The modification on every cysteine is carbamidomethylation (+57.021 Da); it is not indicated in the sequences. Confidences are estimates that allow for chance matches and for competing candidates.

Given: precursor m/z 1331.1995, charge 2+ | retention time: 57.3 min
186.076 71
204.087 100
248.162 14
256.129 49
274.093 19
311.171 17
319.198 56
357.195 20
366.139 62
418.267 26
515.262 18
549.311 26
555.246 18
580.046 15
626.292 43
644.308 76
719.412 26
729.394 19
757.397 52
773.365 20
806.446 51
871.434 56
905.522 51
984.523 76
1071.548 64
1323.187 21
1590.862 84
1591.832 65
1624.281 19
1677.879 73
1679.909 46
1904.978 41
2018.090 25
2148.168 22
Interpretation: TGPMKEINLSPDSSSVIVSGLMVATK
How sure: 99%
Also possible: n/a
Mods: none | Molecular formula: C114H197N29O39S2 | Mass error: +3.0 ppm | Explained intensity: 66% | Bonds covered: 14 of 25 | Organism: Mus musculus | Neutral mass: 2660.384 Da | Order not shown by the fragments: T1-P3, M4-K5, P11-I17, G20-L21, T25-K26
Assigned peaks:
248.162	y2 +TK
319.198	y3 +A
418.267	y4 +V
549.311	y5 +M
719.412	y7 +GL
806.446	y8 +S
905.522	y9 +V
1590.862	y16
1677.879	y17 +S
1904.978	y19 +NL
2018.090	y20 +I
256.129	b3 +TGP
515.262	b5 +MK
644.308	b6 +E
757.397	b7 +I
871.434	b8 +N
984.523	b9 +L
1071.548	b10 +S
626.292	b6-18
729.394	a7
357.195	int. PMK

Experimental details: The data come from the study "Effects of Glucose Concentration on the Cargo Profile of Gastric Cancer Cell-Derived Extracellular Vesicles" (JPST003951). Organism of origin: Mus musculus. The sample: strain: GAN-KP gastric cancer cells; material: extracellular vesicles from conditioned medium. Proteolysis: trypsin. The experiment used Q Exactive as its mass spectrometer.